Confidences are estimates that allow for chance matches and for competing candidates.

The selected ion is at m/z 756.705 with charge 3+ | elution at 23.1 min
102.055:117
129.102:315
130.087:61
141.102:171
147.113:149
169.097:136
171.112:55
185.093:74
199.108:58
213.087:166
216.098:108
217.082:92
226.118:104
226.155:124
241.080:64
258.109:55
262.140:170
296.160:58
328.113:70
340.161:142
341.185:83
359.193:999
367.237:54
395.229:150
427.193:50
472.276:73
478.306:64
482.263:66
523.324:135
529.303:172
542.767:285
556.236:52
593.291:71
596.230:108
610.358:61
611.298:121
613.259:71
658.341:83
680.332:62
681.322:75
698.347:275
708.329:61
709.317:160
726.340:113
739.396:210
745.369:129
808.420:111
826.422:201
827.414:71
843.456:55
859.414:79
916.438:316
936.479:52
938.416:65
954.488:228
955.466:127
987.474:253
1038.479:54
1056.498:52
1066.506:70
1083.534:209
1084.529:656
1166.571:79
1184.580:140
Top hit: KPPTVSESQETPAGNSEGLPDK, 99%
Calculated mass: 2267.0917 Da
Share of listed intensity explained: 80%
Cleavages seen: 17 of 21
Observed mass: 2267.093 Da
Order not fixed by the main ion series: K1-P2, P3-V5, S8-Q9
Fragment annotation:
- 102.055: imm. E
- 129.102: y1-H2O
- 130.087: y1-NH3
- 141.102: internal PA-CO
- 147.113: y1
- 169.097: internal PA
- 171.112: internal GL
- 185.093: internal PD-CO
- 199.108: internal PT
- 213.087: internal PD
- 216.098: internal SQ
- 217.082: internal SE
- 226.118: internal PAG
- 226.155: b2
- 258.109: internal QE
- 262.140: y2
- 296.160: internal PPT
- 340.161: internal PAGN
- 341.185: y3-H2O
- 359.193: y3
- 395.229: internal PPTV
- 427.193: internal PAGNS
- 472.276: y4
- 482.263: internal PPTVS
- 523.324: b5
- 529.303: y5
- 542.767: y11^2
- 556.236: internal PAGNSE
- 593.291: y12^2
- 610.358: b6
- 658.341: y6
- 739.396: b7
- 745.369: y7
- 808.420: b8-H2O
- 859.414: y8
- 916.438: y9
- 936.479: b9-H2O
- 954.488: b9
- 955.466: b19^2
- 987.474: y10
- 1066.506: b10-NH3
- 1083.534: b10
- 1084.529: y11
- 1166.571: b11-H2O
- 1184.580: b11

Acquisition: Sample conditions: run type: standard. MS2 fragmentation method: HCD. No biological sample was used; the peptides were synthesised.